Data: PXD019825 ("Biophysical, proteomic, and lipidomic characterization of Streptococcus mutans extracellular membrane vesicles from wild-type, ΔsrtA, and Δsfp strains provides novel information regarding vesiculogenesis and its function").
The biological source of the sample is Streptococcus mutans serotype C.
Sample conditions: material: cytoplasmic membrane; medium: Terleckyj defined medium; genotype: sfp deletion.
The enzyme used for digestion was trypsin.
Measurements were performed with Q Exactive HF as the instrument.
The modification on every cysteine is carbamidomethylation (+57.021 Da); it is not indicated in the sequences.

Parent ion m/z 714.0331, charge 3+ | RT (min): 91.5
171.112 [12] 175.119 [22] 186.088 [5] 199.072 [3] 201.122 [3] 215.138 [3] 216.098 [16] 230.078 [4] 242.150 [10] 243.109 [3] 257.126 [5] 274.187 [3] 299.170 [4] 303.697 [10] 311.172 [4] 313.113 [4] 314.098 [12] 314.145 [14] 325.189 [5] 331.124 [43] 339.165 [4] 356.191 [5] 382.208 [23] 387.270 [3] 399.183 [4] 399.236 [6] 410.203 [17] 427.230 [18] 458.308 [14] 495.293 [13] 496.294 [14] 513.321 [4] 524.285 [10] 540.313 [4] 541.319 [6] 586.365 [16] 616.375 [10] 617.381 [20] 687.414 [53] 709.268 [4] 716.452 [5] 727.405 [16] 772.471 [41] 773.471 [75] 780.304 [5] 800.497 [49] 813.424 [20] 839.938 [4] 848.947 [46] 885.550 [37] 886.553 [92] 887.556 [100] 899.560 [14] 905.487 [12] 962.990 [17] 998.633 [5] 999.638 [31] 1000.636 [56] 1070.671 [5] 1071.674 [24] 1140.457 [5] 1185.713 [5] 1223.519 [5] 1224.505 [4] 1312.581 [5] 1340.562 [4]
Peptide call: TNDIAGDGTTTATVLTQAIVR with a sodium ion in place of a proton (+21.982 Da); the site is not settled, fairly confident, 90%
Protein match: Chaperonin GroEL (groEL, Q8CWW6)
Location: 80-100
Annotation:
ion	m/z
y1	175.119
y2	274.187
y3	387.270
y4	458.308
y5	586.365
y6	687.414
y7	800.497
y8	899.560
y16++	813.424
y17++	848.947
y18++	905.487
y19++	962.990
b2	216.098
b3	331.124
b7	709.268
y17-H2O++	839.938
b2-NH3	199.072
b3-H2O	313.113
b3-NH3	314.098
b13-H2O	1223.519
b13-NH3	1224.505
internal-IAG	242.150